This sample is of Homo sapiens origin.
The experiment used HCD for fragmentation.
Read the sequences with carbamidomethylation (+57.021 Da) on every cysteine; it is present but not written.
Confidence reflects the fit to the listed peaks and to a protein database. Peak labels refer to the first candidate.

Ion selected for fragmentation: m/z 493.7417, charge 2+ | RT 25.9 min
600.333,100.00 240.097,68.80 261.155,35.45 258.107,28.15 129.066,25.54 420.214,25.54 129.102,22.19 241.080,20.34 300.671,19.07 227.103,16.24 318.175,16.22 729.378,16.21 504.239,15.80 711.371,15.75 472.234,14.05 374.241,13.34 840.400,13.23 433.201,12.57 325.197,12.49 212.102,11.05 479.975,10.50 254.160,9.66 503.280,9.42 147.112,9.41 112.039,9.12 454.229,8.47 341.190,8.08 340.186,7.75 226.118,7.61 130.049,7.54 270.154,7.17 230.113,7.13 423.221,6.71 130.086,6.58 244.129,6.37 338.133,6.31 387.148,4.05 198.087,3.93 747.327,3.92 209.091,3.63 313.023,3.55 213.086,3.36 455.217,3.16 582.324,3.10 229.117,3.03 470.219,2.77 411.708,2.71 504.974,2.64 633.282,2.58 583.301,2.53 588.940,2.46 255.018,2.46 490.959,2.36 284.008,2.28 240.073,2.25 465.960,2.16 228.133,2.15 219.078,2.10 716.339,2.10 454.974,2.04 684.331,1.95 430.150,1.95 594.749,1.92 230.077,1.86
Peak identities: {"147.112": "y1", "261.155": "y2", "374.241": "y3", "503.280": "y4", "600.333": "y5", "300.671": "y5++", "729.378": "y6", "130.049": "b1", "258.107": "b2", "387.148": "b3", "129.102": "y1-H2O", "130.086": "y1-NH3", "244.129": "y2-NH3", "582.324": "y5-H2O", "583.301": "y5-NH3", "711.371": "y6-H2O", "840.400": "y7-NH3", "420.214": "y7-H2O++", "240.097": "b2-H2O", "241.080": "b2-NH3", "230.113": "a2", "209.091": "internal EP-H2O", "227.103": "internal EP", "228.133": "internal IN", "340.186": "internal PEI", "454.229": "internal PEIN"}
Candidate: [+42.0106]-SQEPEINK, 99%
Mods: acetylation on the N-terminus | Monoisotopic mass: 985.4716 Da | Measured neutral mass: 985.469 Da | Stretches of unproven order: none